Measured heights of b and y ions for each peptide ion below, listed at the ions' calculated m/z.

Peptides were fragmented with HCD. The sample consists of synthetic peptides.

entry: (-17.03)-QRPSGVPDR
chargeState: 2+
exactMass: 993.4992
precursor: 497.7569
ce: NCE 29
peaks:
  175.119: 10000  # y1
  268.140: 9302  # b2
  364.190: 2300  # y7 2+
  387.199: 2400  # y3
  486.267: 100  # y4
  543.289: 300  # y5
  608.315: 1100  # b6
  630.321: 200  # y6
  727.373: 3000  # y7
  820.395: 2800  # b8

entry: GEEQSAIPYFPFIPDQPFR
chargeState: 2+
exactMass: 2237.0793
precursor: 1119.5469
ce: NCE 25
peaks:
  187.071: 100  # b2
  316.114: 300  # b3
  419.240: 300  # y3
  444.173: 400  # b4
  531.205: 200  # b5
  547.299: 400  # y4
  602.242: 1500  # b6
  715.326: 2800  # b7
  759.378: 2500  # y6
  762.388: 200  # y12 2+
  818.930: 300  # y13 2+
  872.462: 300  # y7
  975.442: 200  # b9
  1116.584: 2500  # y9
  1122.510: 700  # b10
  1263.652: 500  # y10
  1366.631: 100  # b12
  1426.715: 200  # y11
  1479.715: 200  # b13
  1523.768: 10000  # y12
  1636.852: 500  # y13
  1819.854: 100  # b16

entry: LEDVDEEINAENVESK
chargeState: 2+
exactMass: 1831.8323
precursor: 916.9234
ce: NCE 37
peaks:
  147.113: 800  # y1
  234.145: 3101  # y2
  243.134: 5801  # b2
  358.161: 10000  # b3
  363.187: 2100  # y3
  457.229: 400  # b4
  462.256: 1600  # y4
  572.256: 500  # b5
  576.299: 3000  # y5
  701.299: 500  # b6
  705.341: 1801  # y6
  776.378: 1801  # y7
  830.341: 300  # b7
  890.421: 3101  # y8
  1003.505: 1700  # y9
  1132.548: 900  # y10
  1261.591: 500  # y11
  1376.618: 800  # y12

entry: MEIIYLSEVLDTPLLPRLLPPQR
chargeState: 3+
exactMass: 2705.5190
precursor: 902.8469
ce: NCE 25
peaks:
  175.119: 625  # y1
  261.090: 4875  # b2
  374.174: 6123  # b3
  487.258: 2375  # b4
  488.806: 875  # y8 2+
  497.283: 375  # y4
  545.348: 250  # y9 2+
  650.322: 2625  # b5
  650.417: 1500  # y11 2+
  700.940: 4500  # y12 2+
  758.454: 3875  # y13 2+
  763.406: 1500  # b6
  814.996: 4375  # y14 2+
  850.438: 625  # b7
  864.530: 3875  # y15 2+
  929.051: 2749  # y16 2+
  972.568: 10000  # y17 2+
  979.480: 875  # b8
  1029.109: 5625  # y18 2+
  1078.549: 750  # b9
  1110.641: 5249  # y19 2+
  1167.183: 1500  # y20 2+
  1191.633: 250  # b10
  1223.725: 500  # y21 2+
  1407.708: 125  # b12